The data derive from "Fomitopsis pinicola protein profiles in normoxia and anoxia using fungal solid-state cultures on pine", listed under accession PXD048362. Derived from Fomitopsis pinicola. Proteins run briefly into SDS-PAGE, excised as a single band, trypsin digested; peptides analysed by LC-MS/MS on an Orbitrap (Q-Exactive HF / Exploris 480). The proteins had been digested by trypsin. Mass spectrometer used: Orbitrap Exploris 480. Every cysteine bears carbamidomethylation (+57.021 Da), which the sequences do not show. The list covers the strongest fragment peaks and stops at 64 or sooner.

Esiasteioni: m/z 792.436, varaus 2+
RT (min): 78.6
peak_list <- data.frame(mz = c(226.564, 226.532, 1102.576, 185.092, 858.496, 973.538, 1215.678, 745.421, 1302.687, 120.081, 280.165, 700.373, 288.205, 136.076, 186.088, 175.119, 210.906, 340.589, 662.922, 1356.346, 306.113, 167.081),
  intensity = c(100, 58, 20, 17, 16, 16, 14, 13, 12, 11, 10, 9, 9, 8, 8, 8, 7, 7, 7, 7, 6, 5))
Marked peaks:
y1 +R 175.119
y2 +L 288.205
y6 745.421
y7 +I 858.496
y8 +D 973.538
y9 +E 1102.576
y10 +I 1215.678
y11 +S 1302.687
y12²⁺ +P 700.373
Proposed peptide: LAPSIEDITQVELR
Probability: 0.99
Modifications: none
Chemical formula: C69H118N18O24
Calculated monoisotopic mass: 1582.8566 Da
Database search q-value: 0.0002
Source protein: phenylalanine--tRNA ligase (FOMPIDRAFT_1026494, S8DIW0)
Protein positions: 135-148
Measured neutral mass: 1582.857 Da
Order not fixed by the main ion series: L1-A2, T9-E12